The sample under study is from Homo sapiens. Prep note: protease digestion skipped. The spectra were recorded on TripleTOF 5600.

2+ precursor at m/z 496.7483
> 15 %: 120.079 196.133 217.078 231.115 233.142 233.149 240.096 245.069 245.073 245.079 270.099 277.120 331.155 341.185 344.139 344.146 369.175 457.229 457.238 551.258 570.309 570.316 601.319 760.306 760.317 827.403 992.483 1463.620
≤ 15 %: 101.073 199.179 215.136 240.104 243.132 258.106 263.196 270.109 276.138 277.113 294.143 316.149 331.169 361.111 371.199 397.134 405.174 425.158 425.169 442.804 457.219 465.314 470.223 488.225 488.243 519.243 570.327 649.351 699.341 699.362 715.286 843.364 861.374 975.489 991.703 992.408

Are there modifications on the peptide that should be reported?
Modifications to report: none.

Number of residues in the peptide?
8 residues in total.

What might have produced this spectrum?
DEVIIEQF
Conf.: 90%
Close rivals: none found

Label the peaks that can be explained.
294.143 y2, 649.351 y5, 245.079 b2, 344.146 b3, 457.229 b4, 570.316 b5, 699.362 b6, 827.403 b7, 277.120 y2-NH3, 405.174 y3-H2O, 519.243 y4-NH3, 217.078 a2, 316.149 a3, 488.243 precursor-NH3(2+), 120.079 F immonium